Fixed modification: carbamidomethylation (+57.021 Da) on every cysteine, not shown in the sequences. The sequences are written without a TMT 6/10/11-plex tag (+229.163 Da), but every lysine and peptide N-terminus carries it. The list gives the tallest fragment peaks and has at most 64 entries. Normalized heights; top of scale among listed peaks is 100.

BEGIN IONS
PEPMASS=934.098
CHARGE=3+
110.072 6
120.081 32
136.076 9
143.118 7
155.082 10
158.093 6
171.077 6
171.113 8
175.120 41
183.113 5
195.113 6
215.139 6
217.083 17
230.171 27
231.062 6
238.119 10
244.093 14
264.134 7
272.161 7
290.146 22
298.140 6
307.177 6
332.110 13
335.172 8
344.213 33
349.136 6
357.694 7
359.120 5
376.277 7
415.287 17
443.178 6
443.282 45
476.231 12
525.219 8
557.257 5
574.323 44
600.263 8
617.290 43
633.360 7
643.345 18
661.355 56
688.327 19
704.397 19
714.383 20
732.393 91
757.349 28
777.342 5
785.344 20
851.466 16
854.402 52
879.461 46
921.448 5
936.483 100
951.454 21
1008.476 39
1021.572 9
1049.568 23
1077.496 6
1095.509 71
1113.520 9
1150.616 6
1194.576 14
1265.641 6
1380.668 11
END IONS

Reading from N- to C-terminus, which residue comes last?
R = arginine.

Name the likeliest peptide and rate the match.
NVMSAFGLTDDQVSGPPS(+79.97)APTEDR (secure)

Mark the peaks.
m/z 120.08: imm(F)
m/z 143.12: internal-GL-CO
m/z 155.08: internal-GP
m/z 158.09: y1-NH3
m/z 171.11: internal-GL
m/z 175.12: y1
m/z 195.11: internal-PP
m/z 215.14: internal-LT
m/z 217.08: internal-TD
m/z 230.17: intact tag
m/z 231.06: internal-DD
m/z 244.09: internal-DQ
m/z 272.16: internal-GLT
m/z 290.15: y2
m/z 332.11: internal-TDD
m/z 344.21: b1
m/z 359.12: internal-DDQ
m/z 415.29: a2
m/z 443.18: internal-PTED
m/z 443.28: b2
m/z 476.23: y9-H3PO4²⁺
m/z 525.22: y9²⁺
m/z 574.32: b3
m/z 600.26: y5-NH3
m/z 617.29: y5
m/z 633.36: a4
m/z 643.35: b4-H2O
m/z 661.36: b4
m/z 688.33: y6
m/z 704.40: a5
m/z 714.38: b5-H2O
m/z 732.39: b5
m/z 757.35: y7-H3PO4
m/z 851.47: a6
m/z 854.40: y8-H3PO4
m/z 879.46: b6
m/z 936.48: b7
m/z 951.45: y9-H3PO4
m/z 1008.48: y10-H3PO4
m/z 1021.57: a8
m/z 1049.57: b8
m/z 1095.51: y11-H3PO4
m/z 1150.62: b9
m/z 1194.58: y12-H3PO4
m/z 1265.64: b10
m/z 1380.67: b11

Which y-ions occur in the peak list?
y1, y2, y5, y6 and y9.

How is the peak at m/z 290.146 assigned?
The annotation at m/z 290.146 is y2, which stands for the last 2 residues (DR), charge 1+.